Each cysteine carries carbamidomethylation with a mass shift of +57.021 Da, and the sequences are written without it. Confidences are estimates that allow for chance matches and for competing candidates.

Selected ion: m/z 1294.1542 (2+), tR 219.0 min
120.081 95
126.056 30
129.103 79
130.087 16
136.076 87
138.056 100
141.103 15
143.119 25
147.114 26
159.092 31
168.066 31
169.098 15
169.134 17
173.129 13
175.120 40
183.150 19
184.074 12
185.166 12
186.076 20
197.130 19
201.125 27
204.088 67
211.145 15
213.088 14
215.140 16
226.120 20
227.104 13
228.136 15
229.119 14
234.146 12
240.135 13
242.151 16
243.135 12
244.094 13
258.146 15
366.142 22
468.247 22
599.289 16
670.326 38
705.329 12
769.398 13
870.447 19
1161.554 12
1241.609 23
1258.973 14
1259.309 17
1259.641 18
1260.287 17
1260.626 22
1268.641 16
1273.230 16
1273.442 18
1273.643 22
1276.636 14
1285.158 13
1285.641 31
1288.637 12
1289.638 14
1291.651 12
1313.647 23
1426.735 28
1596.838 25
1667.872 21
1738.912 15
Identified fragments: 120.081 = Imm-F, 136.076 = Imm-Y, 129.103 = y1-H2O, 670.326 = y6, 1285.641 = precursor-NH3++, 1426.735 = y13, 147.114 = y1, 1596.838 = y15, 1313.647 = y12, 468.247 = y4, 1667.872 = y16, 870.447 = y8, 599.289 = y5, 242.151 = int(GLA), 130.087 = y1-NH3, 1738.912 = y17, 769.398 = y7, 1161.554 = b12, 234.146 = y2
Candidate: ANDTNYGLAAGIITNDITVAMSFSK - very strong, 99%
Mods: none
Calculated monoisotopic mass: 2586.2636 Da
Precursor error: +11.7 ppm
Bond coverage: 12 of 24
Source protein: Mitochondrial aldehyde dehydrogenase (692889, Q2F5Y9)
Protein's organism: Bombyx mori
Measured neutral mass: 2586.294 Da

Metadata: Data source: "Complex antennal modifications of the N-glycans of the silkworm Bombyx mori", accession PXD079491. This sample is of Bombyx mori origin. The study characterises the N-glycome and N-glycoproteome of the silkworm Bombyx mori larvae and pupae, including virus-susceptible and virus-resistant strains, and finds glucuronylated and phosphorylcholine-modified glycans. The deposited run is a HILIC-enriched tryptic glycopeptide sample used to identify which proteins carry these glycans. Recorded for this sample: extract: HILIC glycopeptide enrichment, trypsin in-solution digest. Peptides were produced with trypsin as the protease. Tandem mass spectra were obtained on Q Exactive HF by means of HCD fragmentation.